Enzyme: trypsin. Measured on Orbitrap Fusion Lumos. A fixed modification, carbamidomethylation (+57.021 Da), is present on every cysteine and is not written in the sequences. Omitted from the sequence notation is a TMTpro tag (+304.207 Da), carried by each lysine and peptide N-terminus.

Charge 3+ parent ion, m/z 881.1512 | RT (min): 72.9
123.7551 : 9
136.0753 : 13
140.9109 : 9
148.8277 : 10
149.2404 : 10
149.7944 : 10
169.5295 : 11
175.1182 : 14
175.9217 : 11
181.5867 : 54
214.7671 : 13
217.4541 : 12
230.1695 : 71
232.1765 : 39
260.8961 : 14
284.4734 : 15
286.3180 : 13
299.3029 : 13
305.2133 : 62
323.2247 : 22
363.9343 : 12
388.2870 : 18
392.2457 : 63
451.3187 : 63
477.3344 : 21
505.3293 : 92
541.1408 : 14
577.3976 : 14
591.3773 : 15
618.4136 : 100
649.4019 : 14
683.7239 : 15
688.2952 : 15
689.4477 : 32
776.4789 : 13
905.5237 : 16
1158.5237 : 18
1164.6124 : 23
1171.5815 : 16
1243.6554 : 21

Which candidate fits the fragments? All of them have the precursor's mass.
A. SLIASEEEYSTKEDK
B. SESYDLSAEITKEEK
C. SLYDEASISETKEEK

A. The number of matched b and y ions is 7 for A, 2 for B and 3 for C.

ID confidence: 0.99
Labelled peaks: [(618.41, "b3"), (505.33, "b2"), (392.25, "b1"), (451.32, "y1"), (305.21, "intact tag"), (689.45, "b4"), (477.33, "a2"), (905.52, "b6"), (776.48, "b5"), (136.08, "immonium Y")]